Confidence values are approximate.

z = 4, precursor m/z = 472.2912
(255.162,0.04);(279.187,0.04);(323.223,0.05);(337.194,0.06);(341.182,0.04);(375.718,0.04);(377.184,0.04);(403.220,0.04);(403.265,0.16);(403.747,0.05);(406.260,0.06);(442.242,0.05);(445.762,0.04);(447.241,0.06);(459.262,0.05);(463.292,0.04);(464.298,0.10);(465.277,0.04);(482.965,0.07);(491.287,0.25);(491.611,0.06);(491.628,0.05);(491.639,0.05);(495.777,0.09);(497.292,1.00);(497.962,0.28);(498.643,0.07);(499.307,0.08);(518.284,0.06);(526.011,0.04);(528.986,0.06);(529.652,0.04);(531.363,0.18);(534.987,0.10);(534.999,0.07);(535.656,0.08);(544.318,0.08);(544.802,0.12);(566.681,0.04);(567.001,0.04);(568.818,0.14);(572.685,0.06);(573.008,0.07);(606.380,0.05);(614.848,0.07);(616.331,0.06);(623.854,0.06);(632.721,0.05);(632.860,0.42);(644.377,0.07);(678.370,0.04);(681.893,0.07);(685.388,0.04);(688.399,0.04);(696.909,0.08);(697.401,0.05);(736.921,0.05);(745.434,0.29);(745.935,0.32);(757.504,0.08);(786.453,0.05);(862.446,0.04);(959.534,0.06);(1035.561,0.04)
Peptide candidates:
1. AVLLPKKTETHHKAKGK | 0.99
Mods: none | Calculated monoisotopic mass: 1885.1262 Da | Precursor mass error: +5.1 ppm | Intensity explained: 50% | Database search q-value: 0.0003 | Protein match: Histone H2A type 1-K (H2ac15, Q8CGP7) | Protein's organism: Mus musculus | Precursor neutral mass: 1885.136 Da | Order taken from the database: A1-V2, E9-H12, A14-K17
Annotation:
(255.162,0.04) [unknown];(279.187,0.04) [unknown];(323.223,0.05) [unknown];(337.194,0.06) [unknown];(341.182,0.04) [unknown];(375.718,0.04) [unknown];(377.184,0.04) [unknown];(403.220,0.04) [internal HHK];(403.265,0.16) [y4];(403.747,0.05) [unknown];(406.260,0.06) [unknown];(442.242,0.05) [unknown];(445.762,0.04) [unknown];(447.241,0.06) [unknown];(459.262,0.05) [unknown];(463.292,0.04) [unknown];(464.298,0.10) [unknown];(465.277,0.04) [unknown];(482.965,0.07) [unknown];(491.287,0.25) [unknown];(491.611,0.06) [unknown];(491.628,0.05) [unknown];(491.639,0.05) [unknown];(495.777,0.09) [unknown];(497.292,1.00) [y13^3];(497.962,0.28) [unknown];(498.643,0.07) [unknown];(499.307,0.08) [unknown];(518.284,0.06) [y9^2];(526.011,0.04) [unknown];(528.986,0.06) [unknown];(529.652,0.04) [unknown];(531.363,0.18) [y5];(534.987,0.10) [y14^3];(534.999,0.07) [unknown];(535.656,0.08) [unknown];(544.318,0.08) [unknown];(544.802,0.12) [unknown];(566.681,0.04) [unknown];(567.001,0.04) [unknown];(568.818,0.14) [y10^2];(572.685,0.06) [y15^3];(573.008,0.07) [unknown];(606.380,0.05) [unknown];(614.848,0.07) [unknown];(616.331,0.06) [unknown];(623.854,0.06) [y11-H2O^2];(632.721,0.05) [unknown];(632.860,0.42) [y11^2];(644.377,0.07) [unknown];(678.370,0.04) [unknown];(681.893,0.07) [unknown];(685.388,0.04) [internal PKKTET];(688.399,0.04) [y12-NH3^2];(696.909,0.08) [y12^2];(697.401,0.05) [unknown];(736.921,0.05) [y13-NH3^2];(745.434,0.29) [y13^2];(745.935,0.32) [y13^2 iso1];(757.504,0.08) [unknown];(786.453,0.05) [unknown];(862.446,0.04) [unknown];(959.534,0.06) [unknown];(1035.561,0.04) [y9]

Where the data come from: The analysed material came from Mus musculus. Sample details: material: muscle; extract: endogenous peptide extract. The spectra come from peptides that were not subjected to protease digestion. The spectra were recorded on timsTOF HT.